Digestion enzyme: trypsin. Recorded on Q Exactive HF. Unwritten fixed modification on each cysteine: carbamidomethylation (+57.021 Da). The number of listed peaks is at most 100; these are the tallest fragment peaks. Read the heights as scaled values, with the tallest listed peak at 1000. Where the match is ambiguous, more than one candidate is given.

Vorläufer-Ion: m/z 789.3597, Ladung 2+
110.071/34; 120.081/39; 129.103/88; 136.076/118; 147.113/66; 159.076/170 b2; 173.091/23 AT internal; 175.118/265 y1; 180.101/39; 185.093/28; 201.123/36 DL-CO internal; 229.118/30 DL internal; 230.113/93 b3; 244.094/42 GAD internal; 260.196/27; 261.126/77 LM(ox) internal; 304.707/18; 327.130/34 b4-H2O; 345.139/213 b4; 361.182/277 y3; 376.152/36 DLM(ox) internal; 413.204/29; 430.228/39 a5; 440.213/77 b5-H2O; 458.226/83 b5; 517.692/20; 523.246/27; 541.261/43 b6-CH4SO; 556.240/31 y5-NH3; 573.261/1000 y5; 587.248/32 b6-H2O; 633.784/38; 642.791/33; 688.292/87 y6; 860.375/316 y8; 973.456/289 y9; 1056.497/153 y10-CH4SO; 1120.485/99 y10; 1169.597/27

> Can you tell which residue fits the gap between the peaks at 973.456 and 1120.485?
Difference 147.029, in line with methionine (M) with oxidation (residue mass 147.035).

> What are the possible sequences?
TGADLM(ox)LATDPDADR
Assignment confidence: 99%

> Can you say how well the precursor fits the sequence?
By calculation the m/z is 789.3592, which means an error of +0.6 ppm.

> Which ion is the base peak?
The peak at m/z 573.261 is assigned to y5, which represents the last 5 residues (PDADR), charge 1+.

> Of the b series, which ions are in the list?
b2, b3, b4 and b5.